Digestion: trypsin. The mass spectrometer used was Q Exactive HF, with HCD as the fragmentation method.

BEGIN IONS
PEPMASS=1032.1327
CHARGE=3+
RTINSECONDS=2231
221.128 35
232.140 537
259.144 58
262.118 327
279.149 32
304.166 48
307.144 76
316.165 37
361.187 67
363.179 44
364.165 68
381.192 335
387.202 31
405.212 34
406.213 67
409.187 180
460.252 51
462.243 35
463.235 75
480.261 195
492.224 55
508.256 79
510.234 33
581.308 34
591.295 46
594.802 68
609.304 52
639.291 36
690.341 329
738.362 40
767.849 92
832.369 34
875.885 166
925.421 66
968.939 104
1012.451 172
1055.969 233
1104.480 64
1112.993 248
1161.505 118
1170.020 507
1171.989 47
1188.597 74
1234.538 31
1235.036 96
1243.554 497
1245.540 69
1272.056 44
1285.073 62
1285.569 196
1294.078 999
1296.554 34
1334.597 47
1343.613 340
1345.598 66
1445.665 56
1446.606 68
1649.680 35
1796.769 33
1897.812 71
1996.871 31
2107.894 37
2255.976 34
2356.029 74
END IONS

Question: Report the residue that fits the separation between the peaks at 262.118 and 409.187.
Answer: Gap of 147.069 observed, consistent with residue mass 147.068 for phenylalanine (F).

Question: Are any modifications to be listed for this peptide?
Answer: Modified: yes (carbamidomethylation on C17).

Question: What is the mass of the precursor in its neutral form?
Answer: 3093.376 Da [(m/z − 1.00728) × 3].

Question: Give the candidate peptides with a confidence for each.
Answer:
#1 GFGFVTFNNSSSVSEAC(+57.02)DRLNDTELDGR 99%

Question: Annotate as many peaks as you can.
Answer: 232.14 (y2 +GR) | 460.25 (y4 +LD) | 690.34 (y6 +TE) | 1188.60 (y10) | 594.80 (y10^2+) | 767.85 (y13^2+ +AC(+57.02)D) | 832.37 (y14^2+ +E) | 875.89 (y15^2+ +S) | 925.42 (y16^2+ +V) | 968.94 (y17^2+ +S) | 1012.45 (y18^2+ +S) | 1055.97 (y19^2+ +S) | 1112.99 (y20^2+ +N) | 1170.02 (y21^2+ +N) | 1243.55 (y22^2+ +F) | 1294.08 (y23^2+ +T) | 1343.61 (y24^2+ +V) | 262.12 (b3 +GFG) | 409.19 (b4 +F) | 508.26 (b5 +V) | 609.30 (b6 +T) | 1104.48 (y20-17^2+) | 1161.51 (y21-17^2+) | 1234.54 (y22-18^2+) | 1235.04 (y22-17^2+) | 1285.07 (y23-18^2+) | 1285.57 (y23-17^2+) | 1334.60 (y24-18^2+) | 591.30 (b6-18) | 738.36 (b7-18) | 381.19 (a4) | 480.26 (a5) | 581.31 (a6) | 304.17 (internal-GFV) | 405.21 (internal-GFVT)

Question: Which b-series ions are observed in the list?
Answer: b3, b4, b5 and b6.

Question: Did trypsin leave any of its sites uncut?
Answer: After R19; 1 in total.